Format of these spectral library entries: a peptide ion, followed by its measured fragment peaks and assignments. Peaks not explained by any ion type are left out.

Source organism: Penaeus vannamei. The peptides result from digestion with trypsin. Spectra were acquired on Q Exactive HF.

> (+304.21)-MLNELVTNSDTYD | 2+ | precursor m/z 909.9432
mass:102.055, h:11, id:Imm-E
mass:136.076, h:100, id:Imm-Y
mass:286.105, h:12, id:int. SDT-H2O
mass:297.109, h:27, id:y2
mass:304.115, h:11, id:int. SDT
mass:418.159, h:14, id:int. TNSD
mass:436.249, h:28, id:b1
mass:549.331, h:20, id:b2
mass:663.378, h:15, id:b3
mass:792.420, h:55, id:b4
mass:905.503, h:65, id:b5
mass:1004.571, h:51, id:b6
Est. probability: 0.99

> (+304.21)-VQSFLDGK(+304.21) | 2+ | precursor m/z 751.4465
mass:305.208, h:63, id:tag ion
mass:376.290, h:13, id:a1
mass:404.278, h:79, id:b1
mass:451.313, h:84, id:y1
mass:508.336, h:100, id:y2
mass:532.336, h:29, id:b2
mass:619.368, h:13, id:b3
mass:623.368, h:15, id:y3
mass:736.453, h:14, id:y4
mass:766.437, h:13, id:b4
mass:879.525, h:13, id:b5
mass:970.552, h:12, id:y6
mass:994.545, h:24, id:b6
mass:1098.610, h:12, id:y7
Est. probability: 0.99

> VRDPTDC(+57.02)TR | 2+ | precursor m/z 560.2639
mass:112.087, h:12, id:Imm-R-NH3
mass:133.042, h:7, id:Imm-C(cam)
mass:158.093, h:13, id:y1-NH3
mass:175.119, h:63, id:y1
mass:239.150, h:46, id:b2-NH3
mass:256.177, h:13, id:b2
mass:259.139, h:10, id:y2-NH3
mass:354.176, h:10, id:b3-NH3
mass:371.204, h:72, id:b3
mass:436.197, h:71, id:y3
mass:510.731, h:7, id:y8++
mass:551.753, h:10, id:precursor-NH3++
mass:684.332, h:60, id:b6
mass:749.325, h:100, id:y6
mass:844.368, h:7, id:b7
mass:864.349, h:27, id:y7
Est. probability: 0.99